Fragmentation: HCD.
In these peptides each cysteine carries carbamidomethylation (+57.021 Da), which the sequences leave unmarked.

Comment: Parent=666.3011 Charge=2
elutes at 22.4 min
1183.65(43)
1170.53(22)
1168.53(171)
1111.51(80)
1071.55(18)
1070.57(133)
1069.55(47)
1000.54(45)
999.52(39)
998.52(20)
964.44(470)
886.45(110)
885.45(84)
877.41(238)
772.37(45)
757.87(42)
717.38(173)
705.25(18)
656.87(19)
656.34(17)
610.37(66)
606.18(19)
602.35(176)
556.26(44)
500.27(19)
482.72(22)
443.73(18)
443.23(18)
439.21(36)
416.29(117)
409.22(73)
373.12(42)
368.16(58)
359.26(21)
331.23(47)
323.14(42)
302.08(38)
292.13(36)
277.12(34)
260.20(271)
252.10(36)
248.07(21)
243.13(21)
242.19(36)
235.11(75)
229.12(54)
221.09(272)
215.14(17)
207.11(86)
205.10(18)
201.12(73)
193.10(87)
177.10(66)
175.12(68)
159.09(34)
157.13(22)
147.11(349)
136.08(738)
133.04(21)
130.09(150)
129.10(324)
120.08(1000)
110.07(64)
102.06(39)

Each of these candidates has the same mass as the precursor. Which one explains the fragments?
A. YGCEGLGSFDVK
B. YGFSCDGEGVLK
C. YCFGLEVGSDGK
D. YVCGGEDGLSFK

Answer B: YGFSCDGEGVLK. Matching b and y ions: 5 for A, 15 for B, 2 for C and 2 for D.

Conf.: 0.99
Explained peaks: {"102.06": "imm(E)", "120.08": "imm(F)", "129.10": "y1-H2O", "130.09": "y1-NH3", "133.04": "imm(C(cam))", "136.08": "imm(Y)", "147.11": "y1", "177.10": "int GF-CO", "193.10": "a2", "205.10": "int GF", "207.11": "int FS-CO", "221.09": "b2", "235.11": "int FS", "242.19": "y2-H2O", "248.07": "int SC", "260.20": "y2", "292.13": "int GFS", "359.26": "y3", "368.16": "b3", "416.29": "y4", "439.21": "y8 2+", "482.72": "y9 2+", "556.26": "y10 2+", "602.35": "y6", "717.38": "y7", "877.41": "y8", "964.44": "y9", "1111.51": "y10", "1168.53": "y11"}